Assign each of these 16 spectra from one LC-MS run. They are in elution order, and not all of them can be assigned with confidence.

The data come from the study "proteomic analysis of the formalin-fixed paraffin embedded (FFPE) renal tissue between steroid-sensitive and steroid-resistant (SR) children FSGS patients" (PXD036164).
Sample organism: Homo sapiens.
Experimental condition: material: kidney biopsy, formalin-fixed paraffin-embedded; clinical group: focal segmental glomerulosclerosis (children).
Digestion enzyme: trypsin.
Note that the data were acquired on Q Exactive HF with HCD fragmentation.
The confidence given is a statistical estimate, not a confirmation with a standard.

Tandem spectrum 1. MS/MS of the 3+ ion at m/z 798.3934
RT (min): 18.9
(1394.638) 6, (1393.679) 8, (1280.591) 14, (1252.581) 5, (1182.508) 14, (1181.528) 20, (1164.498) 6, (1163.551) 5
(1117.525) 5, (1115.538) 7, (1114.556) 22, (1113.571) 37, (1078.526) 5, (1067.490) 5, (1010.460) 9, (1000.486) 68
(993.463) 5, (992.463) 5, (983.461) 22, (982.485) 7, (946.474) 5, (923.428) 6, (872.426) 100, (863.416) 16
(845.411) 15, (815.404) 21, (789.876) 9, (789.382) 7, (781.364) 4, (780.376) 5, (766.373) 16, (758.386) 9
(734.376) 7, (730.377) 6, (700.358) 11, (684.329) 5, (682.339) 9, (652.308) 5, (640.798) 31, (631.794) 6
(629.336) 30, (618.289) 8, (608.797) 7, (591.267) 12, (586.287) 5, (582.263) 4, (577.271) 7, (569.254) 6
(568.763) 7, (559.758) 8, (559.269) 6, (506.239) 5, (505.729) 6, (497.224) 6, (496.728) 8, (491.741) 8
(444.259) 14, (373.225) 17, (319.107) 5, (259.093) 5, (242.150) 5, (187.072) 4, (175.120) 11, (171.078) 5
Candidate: EEVK[+14.0157]EAYM[+15.9949]GNVLQGGEGQAPTR
Estimated probability: 0.65
Lower-ranked matches: EEVKE[+14.0157]AYM[+15.9949]GNVLQGGEGQAPTR (prob. 0.20)
Interpreted peaks, assuming the first: 872.426 y9 | 1000.486 y10 | 1113.571 y11 | 640.798 b11²⁺ | 629.336 y6 | 983.461 y10-NH3 | 815.404 y8 | 1181.528 b10 | 373.225 y3 | 863.416 b7 | 845.411 b7-H2O | 1280.591 b11 | 444.259 y4 | 591.267 b10²⁺ | 700.358 b6 | 175.120 y1 | 758.386 y7 | 1010.460 b8 | 682.339 b6-H2O | 789.876 b14²⁺ | 491.741 y10-H2O²⁺ | 496.728 b8-H2O²⁺ | 1393.679 b12 | 982.485 y10-H2O | 1164.498 b10-NH3 | 631.794 b11-H2O²⁺ | 505.729 b8²⁺ | 497.224 b8-NH3²⁺ | 1117.525 b10-CH4SO | 259.093 b2 | 1067.490 b9 | 242.150 int LQ | 993.463 b8-H2O 13C | 319.107 int M[+15.9949]GN | 992.463 b8-H2O | 187.072 int GE | 781.364 b14-NH3²⁺ | 582.263 b10-H2O²⁺

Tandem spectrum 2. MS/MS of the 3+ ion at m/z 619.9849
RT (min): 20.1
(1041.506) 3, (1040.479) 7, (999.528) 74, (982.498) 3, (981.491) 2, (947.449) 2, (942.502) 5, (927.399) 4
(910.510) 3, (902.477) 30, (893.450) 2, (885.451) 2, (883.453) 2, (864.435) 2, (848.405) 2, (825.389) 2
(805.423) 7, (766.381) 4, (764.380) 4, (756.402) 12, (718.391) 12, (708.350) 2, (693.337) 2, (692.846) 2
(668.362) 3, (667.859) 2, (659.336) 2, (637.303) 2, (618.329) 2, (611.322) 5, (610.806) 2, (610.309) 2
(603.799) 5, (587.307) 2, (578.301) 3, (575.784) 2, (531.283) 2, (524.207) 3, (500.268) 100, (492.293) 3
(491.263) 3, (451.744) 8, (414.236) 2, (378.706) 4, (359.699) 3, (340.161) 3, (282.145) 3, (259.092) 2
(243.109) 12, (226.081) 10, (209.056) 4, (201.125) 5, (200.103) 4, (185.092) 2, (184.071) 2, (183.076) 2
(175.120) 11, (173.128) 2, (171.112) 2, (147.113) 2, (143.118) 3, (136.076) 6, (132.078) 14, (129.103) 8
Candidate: [+27.9949]-TEAGHLAGTVHPQLQDR
Estimated probability: 0.35
Interpreted peaks: 756.402 y6 | 175.120 y1 | 611.322 y11²⁺ | 378.706 y6²⁺ | 524.207 b5 | 668.362 y12²⁺ 13C | 893.450 y7 | 637.303 b6 | 659.336 y5 | 667.859 y12²⁺ | 531.283 y4 | 947.449 b10-H2O | 848.405 b9-H2O | 259.092 b2

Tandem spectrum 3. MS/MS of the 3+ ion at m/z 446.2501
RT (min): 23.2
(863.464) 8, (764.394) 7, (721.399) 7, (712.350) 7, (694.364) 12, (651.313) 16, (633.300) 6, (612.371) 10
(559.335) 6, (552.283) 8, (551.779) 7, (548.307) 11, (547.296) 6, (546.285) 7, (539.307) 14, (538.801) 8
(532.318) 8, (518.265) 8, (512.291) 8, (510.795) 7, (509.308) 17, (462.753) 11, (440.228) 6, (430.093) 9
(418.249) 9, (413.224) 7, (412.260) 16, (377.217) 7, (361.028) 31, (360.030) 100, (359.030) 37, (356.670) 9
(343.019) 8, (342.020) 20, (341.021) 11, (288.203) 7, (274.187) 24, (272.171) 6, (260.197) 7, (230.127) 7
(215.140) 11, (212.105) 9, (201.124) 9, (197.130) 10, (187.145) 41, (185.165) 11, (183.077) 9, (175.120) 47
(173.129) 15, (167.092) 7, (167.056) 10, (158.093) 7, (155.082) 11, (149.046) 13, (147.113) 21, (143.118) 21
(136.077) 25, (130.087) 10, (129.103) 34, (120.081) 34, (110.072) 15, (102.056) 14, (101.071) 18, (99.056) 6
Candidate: EALVVLH[+57.0215]EDVR
Estimated probability: 0.70
Interpreted peaks: 175.120 y1 | 274.187 y2 | 110.072 imm(H) | 102.056 a1 | 462.753 y7²⁺ | 356.670 y5²⁺ | 183.077 b2-H2O | 518.265 y4 | 512.291 y8²⁺ | 712.350 y5 | 413.224 y6²⁺ | 158.093 y1-NH3

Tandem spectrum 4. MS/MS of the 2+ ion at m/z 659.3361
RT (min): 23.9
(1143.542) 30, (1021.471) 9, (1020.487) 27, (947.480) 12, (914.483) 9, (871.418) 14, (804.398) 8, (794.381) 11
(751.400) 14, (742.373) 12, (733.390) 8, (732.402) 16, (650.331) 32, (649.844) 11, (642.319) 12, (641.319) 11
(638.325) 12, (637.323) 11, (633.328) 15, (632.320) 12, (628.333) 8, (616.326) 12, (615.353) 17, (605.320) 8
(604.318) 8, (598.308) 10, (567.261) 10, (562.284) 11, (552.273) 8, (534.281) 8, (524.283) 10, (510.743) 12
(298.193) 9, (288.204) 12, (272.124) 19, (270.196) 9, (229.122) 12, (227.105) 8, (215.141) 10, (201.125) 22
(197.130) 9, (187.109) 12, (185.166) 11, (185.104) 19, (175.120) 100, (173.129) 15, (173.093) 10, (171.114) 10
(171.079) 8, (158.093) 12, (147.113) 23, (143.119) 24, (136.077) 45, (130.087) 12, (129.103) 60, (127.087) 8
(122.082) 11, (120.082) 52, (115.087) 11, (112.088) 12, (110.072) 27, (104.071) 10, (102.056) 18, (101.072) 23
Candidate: [+27.9949]-RLPENLYNDR
Estimated probability: 0.75
Interpreted peaks: 175.120 y1 | 136.077 imm(Y) | 650.331 prec-H2O²⁺ | 1143.542 b9 | 1020.487 y8 | 185.104 b1 | 102.056 imm(E) | 751.400 b6 | 510.743 y8²⁺ | 638.325 b5 | 112.088 imm(R-NH3) | 158.093 y1-NH3 | 794.381 y6 | 524.283 b4 | 567.261 y4 | 914.483 b7 | 270.196 a2 | 298.193 b2 | 733.390 b6-H2O

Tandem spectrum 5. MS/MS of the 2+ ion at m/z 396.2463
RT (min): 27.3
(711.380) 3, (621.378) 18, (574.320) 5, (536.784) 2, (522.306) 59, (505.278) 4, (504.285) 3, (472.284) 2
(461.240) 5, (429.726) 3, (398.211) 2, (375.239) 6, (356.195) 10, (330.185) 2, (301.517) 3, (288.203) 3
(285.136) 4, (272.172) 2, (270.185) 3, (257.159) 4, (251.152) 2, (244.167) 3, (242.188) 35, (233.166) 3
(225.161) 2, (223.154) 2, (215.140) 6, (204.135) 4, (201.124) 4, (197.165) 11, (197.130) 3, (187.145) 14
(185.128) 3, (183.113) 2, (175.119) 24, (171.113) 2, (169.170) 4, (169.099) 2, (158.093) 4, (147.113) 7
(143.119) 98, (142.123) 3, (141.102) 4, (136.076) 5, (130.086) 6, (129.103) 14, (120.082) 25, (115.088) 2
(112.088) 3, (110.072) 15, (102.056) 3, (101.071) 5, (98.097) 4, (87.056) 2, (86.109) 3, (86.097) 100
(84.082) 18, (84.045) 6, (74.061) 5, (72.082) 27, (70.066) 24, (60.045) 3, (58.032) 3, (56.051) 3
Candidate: LGVFSIR
Estimated probability: 0.90
Calculated monoisotopic mass: 790.4701 Da
Intensity explained: 64%
Interpreted peaks: 86.097 imm(L/I) | 143.119 a2 | 522.306 y4 | 242.188 a3 | 72.082 imm(V) | 120.082 imm(F) | 175.119 y1 | 621.378 y5 | 375.239 y3 | 201.124 int SI | 158.093 y1-NH3 | 505.278 y4-NH3 | 60.045 imm(S) | 288.203 y2 | 504.285 b5 | 270.185 b3 | 112.088 imm(R-NH3) | 171.113 b2 | 183.113 int SI-H2O

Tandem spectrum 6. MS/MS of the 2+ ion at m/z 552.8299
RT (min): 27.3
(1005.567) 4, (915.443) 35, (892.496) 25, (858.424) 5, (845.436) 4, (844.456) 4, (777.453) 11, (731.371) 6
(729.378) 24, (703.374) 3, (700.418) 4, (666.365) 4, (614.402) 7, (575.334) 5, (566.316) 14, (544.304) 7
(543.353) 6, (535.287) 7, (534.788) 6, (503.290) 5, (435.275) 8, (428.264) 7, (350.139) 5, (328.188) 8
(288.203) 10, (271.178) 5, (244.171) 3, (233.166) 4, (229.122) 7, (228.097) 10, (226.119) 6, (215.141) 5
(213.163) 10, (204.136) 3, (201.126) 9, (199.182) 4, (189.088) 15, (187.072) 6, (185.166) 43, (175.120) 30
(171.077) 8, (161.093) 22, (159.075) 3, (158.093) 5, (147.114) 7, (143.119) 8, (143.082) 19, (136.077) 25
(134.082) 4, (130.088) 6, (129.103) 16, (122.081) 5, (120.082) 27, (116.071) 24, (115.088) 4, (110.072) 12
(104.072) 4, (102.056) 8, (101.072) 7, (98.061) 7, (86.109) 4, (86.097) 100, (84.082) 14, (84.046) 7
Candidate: VIDYAVK[+27.9949]IR
Estimated probability: 0.85
Calculated monoisotopic mass: 1103.6339 Da
Intensity explained: 41%
Interpreted peaks: 86.097 imm(L/I) | 185.166 a2 | 175.120 y1 | 136.077 imm(Y) | 892.496 y7 | 777.453 y6 | 213.163 b2 | 288.203 y2 | 328.188 b3 | 614.402 y5 | 544.304 prec-NH3²⁺ | 543.353 y4 | 271.178 y2-NH3 | 503.290 y8²⁺ | 158.093 y1-NH3 | 1005.567 y8

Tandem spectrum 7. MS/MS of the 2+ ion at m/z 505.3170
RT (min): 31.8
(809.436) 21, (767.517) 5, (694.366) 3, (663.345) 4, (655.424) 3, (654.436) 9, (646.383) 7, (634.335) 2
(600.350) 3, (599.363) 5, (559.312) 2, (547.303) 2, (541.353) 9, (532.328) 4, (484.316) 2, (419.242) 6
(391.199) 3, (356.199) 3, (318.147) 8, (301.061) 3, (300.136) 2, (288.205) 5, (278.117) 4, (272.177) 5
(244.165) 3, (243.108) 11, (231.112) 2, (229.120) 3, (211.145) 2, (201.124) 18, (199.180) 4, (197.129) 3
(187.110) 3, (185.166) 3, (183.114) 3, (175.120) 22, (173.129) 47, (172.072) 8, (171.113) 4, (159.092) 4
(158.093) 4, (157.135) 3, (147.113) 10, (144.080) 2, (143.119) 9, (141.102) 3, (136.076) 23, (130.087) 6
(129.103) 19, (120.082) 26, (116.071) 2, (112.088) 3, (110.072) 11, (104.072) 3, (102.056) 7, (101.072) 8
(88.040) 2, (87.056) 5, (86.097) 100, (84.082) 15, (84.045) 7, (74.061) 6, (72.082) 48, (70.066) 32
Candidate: [+57.0215]-GGAILGPLVR
Estimated probability: 0.55
Interpreted peaks: 86.097 imm(L/I) | 72.082 imm(V) | 70.066 imm(P) | 175.120 y1 | 243.108 b3 | 654.436 y6 | 541.353 y5 | 143.119 int LG-CO | 172.072 b2 | 87.056 a1 | 767.517 y7 | 171.113 int LG | 158.093 y1-NH3 | 356.199 b4 | 112.088 imm(R-NH3) | 211.145 int PL | 484.316 y4 | 144.080 a2

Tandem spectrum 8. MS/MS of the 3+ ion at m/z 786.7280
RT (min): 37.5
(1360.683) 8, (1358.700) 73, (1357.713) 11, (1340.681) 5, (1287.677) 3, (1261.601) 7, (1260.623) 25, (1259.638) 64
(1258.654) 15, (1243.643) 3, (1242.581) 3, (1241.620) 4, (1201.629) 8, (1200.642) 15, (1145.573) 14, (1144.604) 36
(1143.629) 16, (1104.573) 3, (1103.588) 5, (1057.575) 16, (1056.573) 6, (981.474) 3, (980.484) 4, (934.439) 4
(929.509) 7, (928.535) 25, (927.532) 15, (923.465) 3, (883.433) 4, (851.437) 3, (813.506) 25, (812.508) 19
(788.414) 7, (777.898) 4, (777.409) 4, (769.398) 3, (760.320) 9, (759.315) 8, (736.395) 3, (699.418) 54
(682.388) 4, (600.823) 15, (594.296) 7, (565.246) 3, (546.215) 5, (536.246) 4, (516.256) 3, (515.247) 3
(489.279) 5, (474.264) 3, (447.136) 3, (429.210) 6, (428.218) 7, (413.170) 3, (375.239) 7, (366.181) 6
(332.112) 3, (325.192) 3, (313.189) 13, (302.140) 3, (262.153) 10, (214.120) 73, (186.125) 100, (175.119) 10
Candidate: [+27.9949]-SLHLDPENHSPPFQTINVER
Estimated probability: 0.20
Lower-ranked matches: S[+27.9949]LHLDPENHSPPFQTINVER (prob. 0.10)
Interpreted peaks, assuming the first: 600.823 y10²⁺ | 1200.642 y10 | 175.119 y1 | 594.296 b5 | 366.181 b3 | 1103.588 y9 | 934.439 b8 | 536.246 b9²⁺ | 1287.677 y11

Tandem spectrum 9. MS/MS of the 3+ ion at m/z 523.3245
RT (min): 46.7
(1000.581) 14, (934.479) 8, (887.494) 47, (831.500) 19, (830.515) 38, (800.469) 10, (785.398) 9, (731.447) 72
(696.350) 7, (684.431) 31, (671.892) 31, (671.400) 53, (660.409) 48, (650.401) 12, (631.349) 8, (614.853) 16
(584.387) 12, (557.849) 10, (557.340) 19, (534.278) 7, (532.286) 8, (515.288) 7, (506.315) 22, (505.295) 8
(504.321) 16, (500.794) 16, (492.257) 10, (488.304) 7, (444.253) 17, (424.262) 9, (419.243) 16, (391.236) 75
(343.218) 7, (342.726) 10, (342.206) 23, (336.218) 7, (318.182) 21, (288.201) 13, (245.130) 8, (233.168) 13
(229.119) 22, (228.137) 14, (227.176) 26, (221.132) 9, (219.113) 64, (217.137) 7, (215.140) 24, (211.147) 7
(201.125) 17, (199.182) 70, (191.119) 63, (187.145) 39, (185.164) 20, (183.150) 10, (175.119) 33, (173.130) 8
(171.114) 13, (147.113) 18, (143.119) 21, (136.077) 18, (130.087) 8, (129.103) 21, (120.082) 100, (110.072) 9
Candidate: IILDLISESPIK[+14.0157]GR
Estimated probability: 0.85
Calculated monoisotopic mass: 1566.9345 Da
Intensity explained: 25%
Interpreted peaks: 199.182 a2 | 671.400 y12²⁺ | 887.494 y8 | 175.119 y1 | 227.176 b2 | 342.206 int ILD | 557.340 y10²⁺ | 444.253 y8²⁺ | 614.853 y11²⁺ | 500.794 y9²⁺ | 1000.581 y9 | 584.387 y5 | 800.469 y7 | 336.218 y6²⁺

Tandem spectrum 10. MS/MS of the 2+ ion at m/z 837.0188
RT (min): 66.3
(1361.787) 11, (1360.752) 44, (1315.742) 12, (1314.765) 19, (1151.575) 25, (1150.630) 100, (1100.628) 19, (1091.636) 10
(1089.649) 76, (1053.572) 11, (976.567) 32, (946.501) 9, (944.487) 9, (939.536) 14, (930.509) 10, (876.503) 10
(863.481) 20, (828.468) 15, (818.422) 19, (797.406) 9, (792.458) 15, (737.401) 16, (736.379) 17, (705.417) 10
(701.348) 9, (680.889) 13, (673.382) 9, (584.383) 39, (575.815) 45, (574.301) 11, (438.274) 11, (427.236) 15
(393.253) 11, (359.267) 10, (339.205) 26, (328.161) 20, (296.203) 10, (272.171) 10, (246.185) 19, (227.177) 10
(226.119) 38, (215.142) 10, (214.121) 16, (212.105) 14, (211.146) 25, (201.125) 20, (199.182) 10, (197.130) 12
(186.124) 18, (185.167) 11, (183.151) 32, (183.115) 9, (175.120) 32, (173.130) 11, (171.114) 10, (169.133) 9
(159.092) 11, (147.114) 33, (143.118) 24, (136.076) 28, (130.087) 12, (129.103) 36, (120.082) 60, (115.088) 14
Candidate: NVNVFK[+14.0157]FIIPQIVK
Estimated probability: 0.90
Calculated monoisotopic mass: 1672.0076 Da
Intensity explained: 37%
Interpreted peaks: 1089.649 b9 | 120.082 imm(F) | 584.383 y5 | 129.103 y1-H2O | 147.114 y1 | 976.567 b8 | 339.205 int IPQ | 328.161 b3 | 863.481 b7 | 1314.765 b11 | 246.185 y2 | 186.124 a2 | 214.121 b2 | 427.236 b4 | 130.087 y1-NH3 | 574.301 b5 | 438.274 int PQIV | 359.267 y3 | 705.417 b12-H2O²⁺

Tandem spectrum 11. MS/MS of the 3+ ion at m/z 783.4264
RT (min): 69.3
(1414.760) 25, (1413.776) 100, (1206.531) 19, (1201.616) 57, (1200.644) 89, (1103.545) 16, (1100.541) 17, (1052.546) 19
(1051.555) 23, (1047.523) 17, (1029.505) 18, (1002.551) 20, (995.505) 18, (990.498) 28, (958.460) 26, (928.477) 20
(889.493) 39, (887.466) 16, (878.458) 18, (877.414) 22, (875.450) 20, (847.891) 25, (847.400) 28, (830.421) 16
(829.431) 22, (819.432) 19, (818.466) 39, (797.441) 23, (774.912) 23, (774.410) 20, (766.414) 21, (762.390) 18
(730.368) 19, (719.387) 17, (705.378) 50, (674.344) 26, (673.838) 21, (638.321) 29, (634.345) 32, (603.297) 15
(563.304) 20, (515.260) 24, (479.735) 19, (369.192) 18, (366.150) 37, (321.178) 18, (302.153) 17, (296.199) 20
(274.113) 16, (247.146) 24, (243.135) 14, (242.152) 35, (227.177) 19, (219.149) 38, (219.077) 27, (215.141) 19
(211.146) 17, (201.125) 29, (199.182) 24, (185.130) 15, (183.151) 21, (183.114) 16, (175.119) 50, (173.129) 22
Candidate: VFPDK[+14.0157]EVM[+15.9949]LDAALALAAEISSK
Estimated probability: 0.55
Lower-ranked matches: VFPDKE[+14.0157]VM[+15.9949]LDAALALAAEISSK (prob. 0.15); VFPD[+14.0157]KEVM[+15.9949]LDAALALAAEISSK (prob. 0.10)
Interpreted peaks, assuming the first: 705.378 y7 | 889.493 y9 | 818.466 y8 | 219.149 a2 | 634.345 y6 | 638.321 b11²⁺ | 958.460 b8-H2O | 674.344 b12²⁺ 13C | 247.146 b2 | 1051.555 y20²⁺ | 829.431 b7 | 673.838 b12²⁺ | 563.304 y5 | 730.368 b6 | 479.735 b8-H2O²⁺ | 321.178 y3

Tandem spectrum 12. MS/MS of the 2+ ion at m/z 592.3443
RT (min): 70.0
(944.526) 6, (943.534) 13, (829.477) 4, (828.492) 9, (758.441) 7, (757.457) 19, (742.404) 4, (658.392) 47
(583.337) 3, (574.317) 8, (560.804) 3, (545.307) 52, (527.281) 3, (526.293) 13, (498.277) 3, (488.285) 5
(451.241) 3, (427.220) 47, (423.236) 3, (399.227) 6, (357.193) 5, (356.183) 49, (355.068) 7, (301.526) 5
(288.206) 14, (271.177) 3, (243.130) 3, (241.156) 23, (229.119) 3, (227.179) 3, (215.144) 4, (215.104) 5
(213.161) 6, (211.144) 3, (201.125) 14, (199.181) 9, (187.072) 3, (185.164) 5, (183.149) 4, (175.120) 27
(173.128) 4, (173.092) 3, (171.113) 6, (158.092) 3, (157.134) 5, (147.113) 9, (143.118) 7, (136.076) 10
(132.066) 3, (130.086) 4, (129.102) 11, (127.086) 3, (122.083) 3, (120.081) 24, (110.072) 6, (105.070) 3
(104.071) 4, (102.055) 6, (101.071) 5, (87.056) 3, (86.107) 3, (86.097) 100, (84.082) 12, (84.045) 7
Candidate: [+27.9949]-LVDAVLGAEIR
Estimated probability: 0.90
Calculated monoisotopic mass: 1182.6608 Da
Intensity explained: 68%
Interpreted peaks: 86.097 imm(L/I) | 545.307 y5 | 356.183 b3 | 427.220 b4 | 658.392 y6 | 175.120 y1 | 241.156 b2 | 757.457 y7 | 288.206 y2 | 526.293 b5 | 943.534 y9 | 828.492 y8 | 143.118 int AV-CO | 84.045 imm(E-H2O) | 213.161 a2 | 399.227 a4 | 171.113 int AV | 102.055 imm(E) | 215.104 int VD | 488.285 y4 | 187.072 int DA | 158.092 y1-NH3 | 583.337 prec-H2O²⁺ | 271.177 y2-NH3

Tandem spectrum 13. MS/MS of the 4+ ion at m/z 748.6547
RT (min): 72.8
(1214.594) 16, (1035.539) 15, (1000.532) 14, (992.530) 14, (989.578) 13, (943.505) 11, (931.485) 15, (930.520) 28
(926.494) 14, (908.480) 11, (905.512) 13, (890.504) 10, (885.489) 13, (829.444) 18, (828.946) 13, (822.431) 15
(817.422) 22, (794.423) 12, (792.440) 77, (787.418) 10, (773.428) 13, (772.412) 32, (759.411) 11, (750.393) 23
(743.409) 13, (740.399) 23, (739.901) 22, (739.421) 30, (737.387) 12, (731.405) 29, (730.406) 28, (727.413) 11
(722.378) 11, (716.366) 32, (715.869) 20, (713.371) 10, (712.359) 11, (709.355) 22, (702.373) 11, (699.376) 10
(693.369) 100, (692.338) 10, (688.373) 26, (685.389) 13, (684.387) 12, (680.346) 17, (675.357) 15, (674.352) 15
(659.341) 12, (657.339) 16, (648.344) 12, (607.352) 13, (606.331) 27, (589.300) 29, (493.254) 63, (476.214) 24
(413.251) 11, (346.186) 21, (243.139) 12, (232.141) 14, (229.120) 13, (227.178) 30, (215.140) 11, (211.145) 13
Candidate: LLADPTGAFGK[+14.0157]ETDLLLDDSLVSIFGNR
Estimated probability: 0.55
Lower-ranked matches: LLADPTGAFGKE[+14.0157]TDLLLDDSLVSIFGNR (prob. 0.15); LLADPTGAFGKETD[+14.0157]LLLDDSLVSIFGNR (prob. 0.10)
Interpreted peaks, assuming the first: 693.369 y6 | 792.440 y7 | 493.254 y4 | 716.366 y13-NH3²⁺ | 772.412 b15²⁺ | 227.178 b2 | 589.300 y5-NH3 | 606.331 y5 | 346.186 y3 | 715.869 b14²⁺ | 829.444 b16²⁺ 13C | 675.357 y6-H2O | 674.352 y25⁴⁺ | 1035.539 b20-NH3²⁺ | 1000.532 b19²⁺ | 828.946 b16²⁺ | 885.489 b17²⁺ | 905.512 y8 | 229.120 int DL | 659.341 y12-H2O²⁺ | 794.423 y22³⁺ | 943.505 b10

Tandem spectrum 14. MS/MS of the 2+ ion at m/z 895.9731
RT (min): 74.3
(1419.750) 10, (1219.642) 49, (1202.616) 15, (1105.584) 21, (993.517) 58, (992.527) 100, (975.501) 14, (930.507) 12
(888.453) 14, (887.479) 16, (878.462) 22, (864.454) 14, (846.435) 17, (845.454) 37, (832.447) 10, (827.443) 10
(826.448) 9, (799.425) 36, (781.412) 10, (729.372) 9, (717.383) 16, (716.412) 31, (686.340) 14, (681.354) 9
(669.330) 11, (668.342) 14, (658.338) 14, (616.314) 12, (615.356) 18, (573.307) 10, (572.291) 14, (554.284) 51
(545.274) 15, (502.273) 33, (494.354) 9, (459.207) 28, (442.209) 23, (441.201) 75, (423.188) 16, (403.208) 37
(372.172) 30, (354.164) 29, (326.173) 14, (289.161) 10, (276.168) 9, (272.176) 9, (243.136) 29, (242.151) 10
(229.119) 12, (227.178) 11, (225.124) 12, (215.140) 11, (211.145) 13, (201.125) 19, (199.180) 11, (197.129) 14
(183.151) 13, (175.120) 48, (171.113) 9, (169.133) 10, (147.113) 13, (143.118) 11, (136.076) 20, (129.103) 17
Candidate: [+27.9949]-LTESLNIFETIVNNR
Estimated probability: 0.90
Calculated monoisotopic mass: 1789.9210 Da
Intensity explained: 61%
Interpreted peaks: 992.527 y8 | 441.201 b4-H2O | 554.284 b5-H2O | 1219.642 y10 | 175.120 y1 | 403.208 y3 | 845.454 y7 | 799.425 b7 | 502.273 y4 | 716.412 y6 | 372.172 b3 | 354.164 b3-H2O | 243.136 b2 | 459.207 b4 | 1105.584 y9 | 201.125 int SL | 615.356 y5 | 1202.616 y10-NH3 | 658.338 a6 | 975.501 y8-NH3 | 572.291 b5 | 686.340 b6 | 225.124 b2-H2O | 215.140 a2 | 289.161 y2 | 1419.750 y12 | 827.443 y7-H2O | 781.412 b7-H2O

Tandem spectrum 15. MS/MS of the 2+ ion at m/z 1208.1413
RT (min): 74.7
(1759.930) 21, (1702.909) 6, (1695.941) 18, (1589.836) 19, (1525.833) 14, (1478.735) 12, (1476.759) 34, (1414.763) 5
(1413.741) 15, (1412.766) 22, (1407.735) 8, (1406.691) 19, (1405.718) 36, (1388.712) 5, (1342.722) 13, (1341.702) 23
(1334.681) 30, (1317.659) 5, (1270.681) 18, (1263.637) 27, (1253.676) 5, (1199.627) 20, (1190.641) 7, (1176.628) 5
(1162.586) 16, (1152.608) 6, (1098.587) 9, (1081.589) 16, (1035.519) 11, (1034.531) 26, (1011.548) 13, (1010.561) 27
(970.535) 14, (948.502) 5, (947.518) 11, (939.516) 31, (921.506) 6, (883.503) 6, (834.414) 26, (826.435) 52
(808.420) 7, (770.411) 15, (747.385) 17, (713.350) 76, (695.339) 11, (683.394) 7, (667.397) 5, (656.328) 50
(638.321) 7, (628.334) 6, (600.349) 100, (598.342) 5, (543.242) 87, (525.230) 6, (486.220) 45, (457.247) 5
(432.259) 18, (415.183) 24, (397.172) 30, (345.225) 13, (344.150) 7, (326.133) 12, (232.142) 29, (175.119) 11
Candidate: [+27.9949]-DLSAAGIGLLAAATQSLSM[+15.9949]PASLGR
Estimated probability: 0.90
Calculated monoisotopic mass: 2414.2475 Da
Intensity explained: 83%
Interpreted peaks: 600.349 y6 | 543.242 b6 | 713.350 b8 | 826.435 b9 | 656.328 b7 | 486.220 b5 | 1405.718 y14 | 1476.759 y15 | 939.516 b10 | 1334.681 y13 | 397.172 b4-H2O | 232.142 y2 | 1010.561 b11 | 1263.637 y12 | 834.414 y8 | 1034.531 y10 | 415.183 b4 | 1759.930 y18 | 1199.627 prec-NH3²⁺ | 1589.836 y16 | 1695.941 y18-CH4SO | 432.259 y4 | 1270.681 y13-CH4SO | 747.385 y7 | 1081.589 b12 | 1162.586 y11 | 1525.833 y16-CH4SO | 970.535 y10-CH4SO | 345.225 y3 | 326.133 b3-H2O | 695.339 b8-H2O | 175.119 y1 | 1098.587 y11-CH4SO | 638.321 b7-H2O | 808.420 b9-H2O | 344.150 b3 | 628.334 a7 | 1702.909 y17 | 883.503 y9-CH4SO | 921.506 b10-H2O | 525.230 b6-H2O | 1317.659 y13-NH3 | 1253.676 b14

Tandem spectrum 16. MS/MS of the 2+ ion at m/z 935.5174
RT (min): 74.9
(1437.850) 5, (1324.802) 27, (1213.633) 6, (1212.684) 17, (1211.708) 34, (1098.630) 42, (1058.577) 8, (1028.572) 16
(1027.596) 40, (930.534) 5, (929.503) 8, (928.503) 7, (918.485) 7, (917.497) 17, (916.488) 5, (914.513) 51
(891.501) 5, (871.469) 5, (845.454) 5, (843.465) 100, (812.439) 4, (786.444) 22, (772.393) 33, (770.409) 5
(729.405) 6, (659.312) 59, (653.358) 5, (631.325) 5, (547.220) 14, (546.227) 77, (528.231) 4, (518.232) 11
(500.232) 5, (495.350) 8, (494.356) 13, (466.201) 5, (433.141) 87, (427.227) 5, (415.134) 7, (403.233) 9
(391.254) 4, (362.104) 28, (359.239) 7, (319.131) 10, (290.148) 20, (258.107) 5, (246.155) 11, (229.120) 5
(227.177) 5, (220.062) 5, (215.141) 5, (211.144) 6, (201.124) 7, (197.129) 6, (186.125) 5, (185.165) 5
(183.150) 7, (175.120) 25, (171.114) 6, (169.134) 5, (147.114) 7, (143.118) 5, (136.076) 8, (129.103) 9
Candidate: [+27.9949]-M[+15.9949]ADAIILAIAGGQELLAR
Estimated probability: 0.90
Calculated monoisotopic mass: 1869.0030 Da
Intensity explained: 67%
Interpreted peaks: 843.465 y8 | 433.141 b4 | 546.227 b5 | 659.312 b6 | 914.513 y9 | 1098.630 y11 | 1027.596 y10 | 1211.708 y12 | 772.393 b7 | 362.104 b3 | 1324.802 y13 | 175.120 y1 | 786.444 y7 | 246.155 y2 | 518.232 a5 | 359.239 y3 | 415.134 b4-H2O | 258.107 int QE | 227.177 int II